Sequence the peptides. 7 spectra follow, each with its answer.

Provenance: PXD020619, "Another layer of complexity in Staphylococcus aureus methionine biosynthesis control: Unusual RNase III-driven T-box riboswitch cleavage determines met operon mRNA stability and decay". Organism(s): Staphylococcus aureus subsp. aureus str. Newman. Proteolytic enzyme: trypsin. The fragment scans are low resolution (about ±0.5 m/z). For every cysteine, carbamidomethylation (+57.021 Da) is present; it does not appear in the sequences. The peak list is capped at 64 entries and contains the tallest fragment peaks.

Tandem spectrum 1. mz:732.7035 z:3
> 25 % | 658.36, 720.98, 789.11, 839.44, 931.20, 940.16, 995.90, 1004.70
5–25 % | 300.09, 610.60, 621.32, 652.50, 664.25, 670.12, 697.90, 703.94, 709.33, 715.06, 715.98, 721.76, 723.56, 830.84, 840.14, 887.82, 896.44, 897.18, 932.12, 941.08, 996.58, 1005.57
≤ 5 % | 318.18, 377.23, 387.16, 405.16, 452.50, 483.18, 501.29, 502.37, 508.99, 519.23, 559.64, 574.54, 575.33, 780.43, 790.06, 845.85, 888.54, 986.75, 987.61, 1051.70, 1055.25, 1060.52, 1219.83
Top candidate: STESNTNQDTNTTK(+8)DVIALK(+8) (prob. 90%)
Calculated monoisotopic mass: 2195.0888 Da | Backbone bonds with an ion: 8 of 19 | Protein's organism: Staphylococcus aureus | Neutral mass: 2195.089 Da
Peak labels: 610.60 -> y11++ | 789.11 -> y14++ | 839.44 -> y15++ | 896.44 -> y16++ | 940.16 -> y17++ | 670.12 -> y18+++ | 703.94 -> y19+++ | 405.16 -> b4+ | 519.23 -> b5+ | 697.90 -> b13++ | 986.75 -> y9-H2O+ | 931.20 -> y17-H2O++ | 300.09 -> b3-H2O+ | 387.16 -> b4-H2O+ | 501.29 -> b5-H2O+ | 1060.52 -> b10-H2O+ | 887.82 -> y16-H2O++ or y16-NH3++ | 1004.70 -> y9+ or y18++

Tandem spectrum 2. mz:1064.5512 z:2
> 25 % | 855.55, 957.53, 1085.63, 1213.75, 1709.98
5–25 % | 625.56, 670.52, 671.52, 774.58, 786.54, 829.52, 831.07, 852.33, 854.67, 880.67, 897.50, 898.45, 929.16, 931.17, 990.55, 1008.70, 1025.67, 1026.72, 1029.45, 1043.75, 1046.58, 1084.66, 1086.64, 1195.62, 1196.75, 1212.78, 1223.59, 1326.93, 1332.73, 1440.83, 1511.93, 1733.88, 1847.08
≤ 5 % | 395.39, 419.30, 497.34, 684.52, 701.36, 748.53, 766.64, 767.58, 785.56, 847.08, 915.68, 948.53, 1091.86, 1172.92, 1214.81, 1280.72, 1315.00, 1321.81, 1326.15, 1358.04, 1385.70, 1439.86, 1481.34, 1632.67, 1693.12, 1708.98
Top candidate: TIGFPTANIQPSDDYLLPR(+10) (prob. 99%)
Calculated monoisotopic mass: 2127.0876 Da | Backbone bonds with an ion: 12 of 18 | Protein's organism: Staphylococcus aureus | Neutral mass: 2127.088 Da
Peak labels: 395.39 -> y3+ | 671.52 -> y5+ | 786.54 -> y6+ | 1085.63 -> y9+ | 1213.75 -> y10+ | 1326.93 -> y11+ | 1440.83 -> y12+ | 1511.93 -> y13+ | 1709.98 -> y15+ | 855.55 -> y15++ | 929.16 -> y16++ | 957.53 -> y17++ | 419.30 -> b4+ | 915.68 -> b9+ | 1043.75 -> b10+ | 1733.88 -> b16+ | 1847.08 -> b17+ | 1195.62 -> y10-H2O+ | 1196.75 -> y10-NH3+ | 670.52 -> b7-H2O+ | 785.56 -> b8-NH3+ | 897.50 -> b9-H2O+ | 1025.67 -> b10-H2O+ | 1439.86 -> b14-H2O+ | 774.58 -> a8+ | 1086.64 -> y9+ isotope | 1214.81 -> y10+ isotope

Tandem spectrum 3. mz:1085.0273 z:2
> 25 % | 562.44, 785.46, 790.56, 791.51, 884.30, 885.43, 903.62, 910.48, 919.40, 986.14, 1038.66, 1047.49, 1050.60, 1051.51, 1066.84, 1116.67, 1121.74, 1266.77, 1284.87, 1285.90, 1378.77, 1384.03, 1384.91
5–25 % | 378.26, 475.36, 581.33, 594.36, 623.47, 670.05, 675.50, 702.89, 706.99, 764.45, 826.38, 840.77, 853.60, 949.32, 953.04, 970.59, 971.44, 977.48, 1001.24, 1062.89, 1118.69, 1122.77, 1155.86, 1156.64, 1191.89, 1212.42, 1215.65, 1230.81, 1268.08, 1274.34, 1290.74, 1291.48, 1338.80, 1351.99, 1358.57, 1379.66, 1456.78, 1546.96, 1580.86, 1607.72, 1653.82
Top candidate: VYEDDYVYAFLDISQVTK via the M+1 peak (prob. 99%)
Calculated monoisotopic mass: 2167.0361 Da | Backbone bonds with an ion: 10 of 17 | Protein's organism: Staphylococcus aureus | Neutral mass: 2168.040 Da (M+1 peak)
Peak labels: 475.36 -> y4+ | 562.44 -> y5+ | 675.50 -> y6+ | 790.56 -> y7+ | 903.62 -> y8+ | 1050.60 -> y9+ | 1121.74 -> y10+ | 1284.87 -> y11+ | 1384.03 -> y12+ | 1546.96 -> y13+ | 785.46 -> b6+ | 884.30 -> b7+ | 1047.49 -> b8+ | 1118.69 -> b9+ | 1378.77 -> b11+ | 1266.77 -> y11-H2O+ | 594.36 -> a5+ | 791.51 -> y7+ isotope | 1051.51 -> y9+ isotope | 1122.77 -> y10+ isotope | 1379.66 -> b11+ isotope | 1384.91 -> y12+ isotope

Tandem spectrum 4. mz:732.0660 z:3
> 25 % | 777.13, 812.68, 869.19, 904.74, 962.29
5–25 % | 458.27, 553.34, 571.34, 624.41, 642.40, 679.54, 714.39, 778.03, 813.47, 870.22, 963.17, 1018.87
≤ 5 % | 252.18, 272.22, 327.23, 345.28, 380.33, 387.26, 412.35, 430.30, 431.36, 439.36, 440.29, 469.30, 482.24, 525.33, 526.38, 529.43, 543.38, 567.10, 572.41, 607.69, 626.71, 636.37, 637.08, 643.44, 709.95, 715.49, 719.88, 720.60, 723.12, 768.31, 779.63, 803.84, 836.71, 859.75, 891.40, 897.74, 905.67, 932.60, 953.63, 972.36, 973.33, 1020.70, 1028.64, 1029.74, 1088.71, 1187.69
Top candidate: TGIDALAPALGSVHGPYK(+8)GEPK(+8) (prob. 99%)
Calculated monoisotopic mass: 2193.1765 Da | Backbone bonds with an ion: 8 of 21 | Protein's organism: Staphylococcus aureus | Neutral mass: 2193.176 Da
Peak labels: 636.37 -> y12++ | 777.13 -> y15++ | 812.68 -> y16++ | 869.19 -> y17++ | 904.74 -> y18++ | 962.29 -> y19++ | 1018.87 -> y20++ | 679.54 -> y20+++ | 387.26 -> b4+ | 458.27 -> b5+ | 571.34 -> b6+ | 642.40 -> b7+ | 972.36 -> b20++ | 440.29 -> b5-H2O+ | 553.34 -> b6-H2O+ | 624.41 -> b7-H2O+ | 543.38 -> a6+ | 572.41 -> b6+ isotope | 643.44 -> b7+ isotope

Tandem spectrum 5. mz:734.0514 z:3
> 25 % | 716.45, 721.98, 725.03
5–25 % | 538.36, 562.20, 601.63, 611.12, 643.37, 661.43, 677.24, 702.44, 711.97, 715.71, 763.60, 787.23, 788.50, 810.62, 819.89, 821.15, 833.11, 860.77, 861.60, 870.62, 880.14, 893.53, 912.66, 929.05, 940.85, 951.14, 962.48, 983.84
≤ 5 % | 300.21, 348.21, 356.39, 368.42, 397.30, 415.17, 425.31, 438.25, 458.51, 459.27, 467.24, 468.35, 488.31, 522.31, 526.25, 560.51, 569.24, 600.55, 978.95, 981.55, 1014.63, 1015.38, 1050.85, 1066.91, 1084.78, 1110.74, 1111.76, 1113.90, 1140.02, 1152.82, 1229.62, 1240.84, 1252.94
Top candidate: GAVK(+8)FPITLDSTTWIFDDR(+10) (prob. 99%)
Calculated monoisotopic mass: 2199.1331 Da | Backbone bonds with an ion: 6 of 18 | Protein's organism: Staphylococcus aureus | Neutral mass: 2199.132 Da
Peak labels: 300.21 -> y2+ | 415.17 -> y3+ | 562.20 -> y4+ | 861.60 -> y6+ | 962.48 -> y7+ | 763.60 -> b14++ | 819.89 -> b15++ | 893.53 -> b16++ | 951.14 -> b17++ | 661.43 -> b13-H2O++

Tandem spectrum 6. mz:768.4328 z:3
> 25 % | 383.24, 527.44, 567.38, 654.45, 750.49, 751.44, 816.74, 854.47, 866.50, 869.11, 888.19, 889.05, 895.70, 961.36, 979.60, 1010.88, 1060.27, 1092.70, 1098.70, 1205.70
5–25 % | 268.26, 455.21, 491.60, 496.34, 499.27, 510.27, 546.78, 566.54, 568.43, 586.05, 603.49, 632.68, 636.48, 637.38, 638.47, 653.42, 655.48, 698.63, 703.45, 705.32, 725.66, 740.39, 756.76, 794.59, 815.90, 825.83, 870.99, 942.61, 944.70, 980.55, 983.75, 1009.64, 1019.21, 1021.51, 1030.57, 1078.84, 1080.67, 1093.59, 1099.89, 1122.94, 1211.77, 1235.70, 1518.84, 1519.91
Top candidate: AIVNEPEILLLDESLSALDLK(+8) (prob. 99%)
Calculated monoisotopic mass: 2302.2763 Da | Backbone bonds with an ion: 13 of 20 | Protein's organism: Staphylococcus aureus | Neutral mass: 2302.277 Da
Peak labels: 268.26 -> y2+ | 383.24 -> y3+ | 496.34 -> y4+ | 567.38 -> y5+ | 654.45 -> y6+ | 854.47 -> y8+ | 1098.70 -> y10+ | 1211.77 -> y11+ | 1010.88 -> y18++ | 1060.27 -> y19++ | 527.44 -> b5+ | 866.50 -> b8+ | 979.60 -> b9+ | 1092.70 -> b10+ | 546.78 -> b10++ | 1205.70 -> b11+ | 603.49 -> b11++ | 725.66 -> b13++ | 825.83 -> b15++ | 869.11 -> b16++ | 961.36 -> b18++ | 636.48 -> y6-H2O+ | 750.49 -> y7-NH3+ | 944.70 -> y17-H2O++ | 510.27 -> b5-NH3+ | 1518.84 -> b14-H2O+ | 816.74 -> b15-H2O++ | 895.70 -> b17-H2O++ | 1009.64 -> b19-H2O++ | 499.27 -> a5+ | 568.43 -> y5+ isotope | 655.48 -> y6+ isotope | 751.44 -> y7-NH3+ isotope | 980.55 -> b9+ isotope | 1093.59 -> b10+ isotope | 1099.89 -> y10+ isotope | 1519.91 -> b14-H2O+ isotope

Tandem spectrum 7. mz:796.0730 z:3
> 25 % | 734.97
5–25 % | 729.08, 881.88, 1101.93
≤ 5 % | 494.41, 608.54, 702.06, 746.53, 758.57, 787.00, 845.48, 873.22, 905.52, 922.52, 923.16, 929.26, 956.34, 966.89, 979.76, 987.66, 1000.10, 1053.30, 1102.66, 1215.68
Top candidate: LAPFNVTLQHYDPINQQDHK(+8) (prob. 90%)
Calculated monoisotopic mass: 2385.1957 Da | Backbone bonds with an ion: 5 of 19 | Protein's organism: Staphylococcus aureus | Neutral mass: 2385.197 Da
Peak labels: 987.66 -> y8+ | 494.41 -> y8++ | 873.22 -> y14++ | 979.76 -> y16++ | 1101.93 -> y18++ | 734.97 -> y18+++ | 758.57 -> y19+++